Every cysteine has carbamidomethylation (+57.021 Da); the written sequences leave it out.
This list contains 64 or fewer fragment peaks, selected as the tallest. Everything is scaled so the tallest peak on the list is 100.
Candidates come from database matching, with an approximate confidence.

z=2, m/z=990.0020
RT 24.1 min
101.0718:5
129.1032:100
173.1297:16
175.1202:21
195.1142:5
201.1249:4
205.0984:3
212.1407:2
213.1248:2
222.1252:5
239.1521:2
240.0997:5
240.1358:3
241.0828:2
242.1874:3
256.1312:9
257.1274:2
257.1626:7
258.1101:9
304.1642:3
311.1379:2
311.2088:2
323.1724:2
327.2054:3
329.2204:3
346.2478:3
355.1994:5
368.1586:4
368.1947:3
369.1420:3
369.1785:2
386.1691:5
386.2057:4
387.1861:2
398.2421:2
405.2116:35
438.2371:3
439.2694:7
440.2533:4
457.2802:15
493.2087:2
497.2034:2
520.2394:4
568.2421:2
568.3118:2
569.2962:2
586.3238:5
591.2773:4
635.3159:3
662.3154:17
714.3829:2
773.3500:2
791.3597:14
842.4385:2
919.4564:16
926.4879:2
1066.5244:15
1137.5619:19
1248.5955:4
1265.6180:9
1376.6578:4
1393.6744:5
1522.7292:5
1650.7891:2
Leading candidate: SLKQEQQAFKEAADTER (confidence 0.90)
Elemental formula: C83H135N25O31 | Cleavages seen: 15 of 16 | Protein's organism: Homo sapiens | Order not fixed by the main ion series: S1-L2
Peak annotations:
101.0718:5 (imm(Q))
129.1032:100 (unknown)
173.1297:16 (a2)
175.1202:21 (y1)
195.1142:5 (unknown)
201.1249:4 (b2)
205.0984:3 (unknown)
212.1407:2 (unknown)
213.1248:2 (unknown)
222.1252:5 (unknown)
239.1521:2 (unknown)
240.0997:5 (internal QE-H2O)
240.1358:3 (unknown)
241.0828:2 (unknown)
242.1874:3 (internal LK)
256.1312:9 (unknown)
257.1274:2 (internal QQ)
257.1626:7 (internal KQ)
258.1101:9 (internal QE)
304.1642:3 (y2)
311.1379:2 (unknown)
311.2088:2 (b3-H2O)
323.1724:2 (unknown)
327.2054:3 (unknown)
329.2204:3 (b3)
346.2478:3 (unknown)
355.1994:5 (unknown)
368.1586:4 (internal QEQ-H2O)
368.1947:3 (internal KQE-H2O)
369.1420:3 (unknown)
369.1785:2 (unknown)
386.1691:5 (internal QEQ)
386.2057:4 (internal KQE)
387.1861:2 (unknown)
398.2421:2 (unknown)
405.2116:35 (y3)
438.2371:3 (unknown)
439.2694:7 (b4-H2O)
440.2533:4 (b4-NH3)
457.2802:15 (b4)
493.2087:2 (unknown)
497.2034:2 (unknown)
520.2394:4 (y4)
568.2421:2 (unknown)
568.3118:2 (b5-H2O)
569.2962:2 (b5-NH3)
586.3238:5 (b5)
591.2773:4 (y5)
635.3159:3 (unknown)
662.3154:17 (y6)
714.3829:2 (b6)
773.3500:2 (y7-H2O)
791.3597:14 (y7)
842.4385:2 (b7)
919.4564:16 (y8)
926.4879:2 (unknown)
1066.5244:15 (y9)
1137.5619:19 (y10)
1248.5955:4 (y11-NH3)
1265.6180:9 (y11)
1376.6578:4 (y12-NH3)
1393.6744:5 (y12)
1522.7292:5 (y13)
1650.7891:2 (y14)

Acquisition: The sample under study is from Homo sapiens. The sample: clinical group: histologically normal; time: adult; material: B cells; extract: basic reversed-phase peptide fractionation; method: basic reversed-phase fractionation, LTQ Orbitrap Velos; fraction: 14. Fragmentation method: HCD.